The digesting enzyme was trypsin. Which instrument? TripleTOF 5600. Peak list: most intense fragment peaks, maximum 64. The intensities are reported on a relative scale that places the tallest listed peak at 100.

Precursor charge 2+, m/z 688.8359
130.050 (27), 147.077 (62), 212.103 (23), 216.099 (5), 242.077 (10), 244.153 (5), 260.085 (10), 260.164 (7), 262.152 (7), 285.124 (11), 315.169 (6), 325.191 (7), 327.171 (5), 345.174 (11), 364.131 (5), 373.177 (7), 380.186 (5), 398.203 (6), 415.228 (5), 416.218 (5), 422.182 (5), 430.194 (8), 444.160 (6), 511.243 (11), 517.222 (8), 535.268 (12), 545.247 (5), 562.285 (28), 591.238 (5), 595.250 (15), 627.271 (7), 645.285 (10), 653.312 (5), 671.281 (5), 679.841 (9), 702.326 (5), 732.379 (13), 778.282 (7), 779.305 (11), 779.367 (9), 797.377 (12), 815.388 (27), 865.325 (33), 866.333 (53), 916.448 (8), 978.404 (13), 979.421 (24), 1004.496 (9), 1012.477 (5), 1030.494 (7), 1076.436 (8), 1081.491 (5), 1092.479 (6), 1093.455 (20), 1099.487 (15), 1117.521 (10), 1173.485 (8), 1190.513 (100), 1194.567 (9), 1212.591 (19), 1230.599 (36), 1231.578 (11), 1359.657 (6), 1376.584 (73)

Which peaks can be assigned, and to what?
ion	m/z
y1	147.077
y2	260.164
y5	562.285
y7	732.379
y10	1004.496
b3	260.085
b4	373.177
b5	430.194
b6	517.222
b7	645.285
b9	815.388
b10	916.448
b11	1030.494
b12	1117.521
b13	1230.599
y1-NH3	130.050
y5-NH3	545.247
b3-H2O	242.077
b7-H2O	627.271
b9-H2O	797.377
b11-H2O	1012.477
b12-H2O	1099.487
b13-H2O	1212.591
p-H2O^2	679.841
int NSI	315.169
int ITNS	416.218

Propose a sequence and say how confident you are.
DSGIGSQGITNSIQ - almost certain

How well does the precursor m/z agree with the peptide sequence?
By calculation the m/z is 688.8362, which means an error of -0.5 ppm.

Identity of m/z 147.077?
The annotation at m/z 147.077 is y1, which stands for the last residue (Q), charge 1+.

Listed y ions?
y1, y2, y5, y7 and y10.